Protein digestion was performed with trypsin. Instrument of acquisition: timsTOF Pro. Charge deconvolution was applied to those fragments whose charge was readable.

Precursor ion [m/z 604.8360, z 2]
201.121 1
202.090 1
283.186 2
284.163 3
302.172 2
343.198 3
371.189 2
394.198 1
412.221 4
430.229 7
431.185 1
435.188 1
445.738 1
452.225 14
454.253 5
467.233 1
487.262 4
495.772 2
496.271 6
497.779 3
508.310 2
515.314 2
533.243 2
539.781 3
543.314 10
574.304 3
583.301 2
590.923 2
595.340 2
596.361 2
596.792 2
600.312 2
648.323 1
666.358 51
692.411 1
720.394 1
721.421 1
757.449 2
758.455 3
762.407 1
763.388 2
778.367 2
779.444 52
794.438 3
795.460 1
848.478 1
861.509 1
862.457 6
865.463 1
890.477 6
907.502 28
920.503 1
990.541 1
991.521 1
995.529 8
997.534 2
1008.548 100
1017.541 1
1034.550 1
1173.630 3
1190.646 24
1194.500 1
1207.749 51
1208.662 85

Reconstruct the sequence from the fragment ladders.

Charge 2+ and m/z 604.8360 put the neutral mass of the precursor at 1207.657 Da.

Series: y; read from: C-terminus; start: water plus a proton (19.018):
y 452.225: +433.207 = a gap, left open
y 666.358: +214.133 = perhaps L/I + T (order unknown)
y 779.444: +113.086 = L/I
y 907.502: +128.058 = Q
y 1008.548: +101.046 = T
The last y ion falls 200.12 short of MH+, which corresponds to perhaps L/I + S, or T + V (order unknown)

Series: b; read from: N-terminus; start: a proton (1.007):
b2 201.121: +200.114 = perhaps L/I + S, or T + V (order unknown)
b3 302.172: +101.051 = T
b4 430.229: +128.057 = Q
b5 543.314: +113.085 = L/I
b 757.449: +214.135 = perhaps L/I + T (order unknown)
b 920.503: +163.054 = Y
b 1034.550: +114.047 = N
From the final b ion to the whole peptide (MH+ minus water): 156.10 = R

Combined: [gap 200.114]TQL[gap 214.135]YNR. These steps give only the mass of each gap. Leu and Ile weigh the same, so both are written L.

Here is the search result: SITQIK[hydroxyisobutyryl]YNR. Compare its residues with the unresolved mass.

200.114 Da is SI, whose residues add up to 200.116.
214.135 Da is K[hydroxyisobutyryl], whose residues add up to 214.132.
Whole peptide: calculated 1207.656 Da, measured 1207.657.

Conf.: 90%
Assignments: b2 201.121, b3-H2O 284.163, b3 302.172, internal ITQ 343.198, b4-H2O 412.221, b4 430.229, y6-NH3(2+) 445.738, y3 452.225, y6(2+) 454.253, y7-H2O(2+) 495.772, b5 543.314, y4 666.358, b6 757.449, y5-NH3 762.407, y5 779.444, y6-NH3 890.477, y6 907.502, b7 920.503, y7-H2O 990.541, y7-NH3 991.521, y7 1008.548, b8 1034.550, precursor 1208.662